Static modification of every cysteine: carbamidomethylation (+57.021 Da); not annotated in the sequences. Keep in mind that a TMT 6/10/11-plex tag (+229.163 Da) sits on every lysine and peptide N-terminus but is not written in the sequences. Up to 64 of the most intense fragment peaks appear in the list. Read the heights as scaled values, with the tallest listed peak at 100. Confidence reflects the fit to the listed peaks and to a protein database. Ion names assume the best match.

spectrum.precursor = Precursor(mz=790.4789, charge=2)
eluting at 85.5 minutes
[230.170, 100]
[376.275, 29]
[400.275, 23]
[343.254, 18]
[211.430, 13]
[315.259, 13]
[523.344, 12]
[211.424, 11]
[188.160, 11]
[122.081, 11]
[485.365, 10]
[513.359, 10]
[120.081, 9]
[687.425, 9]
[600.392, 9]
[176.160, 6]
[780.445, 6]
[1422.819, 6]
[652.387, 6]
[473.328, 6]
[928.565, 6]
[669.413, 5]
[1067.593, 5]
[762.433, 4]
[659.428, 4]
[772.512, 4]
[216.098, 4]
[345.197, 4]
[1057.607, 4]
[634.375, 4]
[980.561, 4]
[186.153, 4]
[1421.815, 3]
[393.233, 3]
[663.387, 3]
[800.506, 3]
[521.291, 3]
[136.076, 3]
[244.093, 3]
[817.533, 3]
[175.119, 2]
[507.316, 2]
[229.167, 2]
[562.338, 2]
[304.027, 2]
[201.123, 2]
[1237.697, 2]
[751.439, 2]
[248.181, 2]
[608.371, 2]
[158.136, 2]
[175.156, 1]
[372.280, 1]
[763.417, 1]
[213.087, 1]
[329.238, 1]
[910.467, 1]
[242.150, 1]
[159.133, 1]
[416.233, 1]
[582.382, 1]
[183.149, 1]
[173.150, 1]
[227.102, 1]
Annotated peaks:
- intact tag, 230.17
- y1, 376.28
- b2, 400.28
- b1, 343.25
- a1, 315.26
- y2, 523.34
- a3, 485.37
- b3, 513.36
- immonium F, 120.08
- b5, 687.43
- b4, 600.39
- y4, 780.45
- y3, 652.39
- b7, 928.57
- b5-H2O, 669.41
- y7, 1067.59
- y4-H2O, 762.43
- a5, 659.43
- a6, 772.51
- b8, 1057.61
- y3-H2O, 634.38
- y6, 980.56
- b6, 800.51
- internal IS, 201.12
- y9, 1237.70
- a2, 372.28
- y4-NH3, 763.42
- internal LQ, 242.15
- b4-H2O, 582.38
Shortlist: {"LGISSLQEFK": "99%"}
Mods: only the fixed ones; Calculated mass: 1578.9387 Da; From protein: Tumor protein D52 (Tpd52, Q62393); Organism: Mus musculus; Order not fixed by the main ion series: none

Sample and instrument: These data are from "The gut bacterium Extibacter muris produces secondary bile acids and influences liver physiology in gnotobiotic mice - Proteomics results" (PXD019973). Derived from Mus musculus. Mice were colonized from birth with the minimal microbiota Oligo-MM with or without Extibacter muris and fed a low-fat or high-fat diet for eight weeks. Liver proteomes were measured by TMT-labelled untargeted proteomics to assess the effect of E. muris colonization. Sample conditions: material: liver. Proteins were subjected to digestion with trypsin. Spectra were acquired on Q Exactive HF.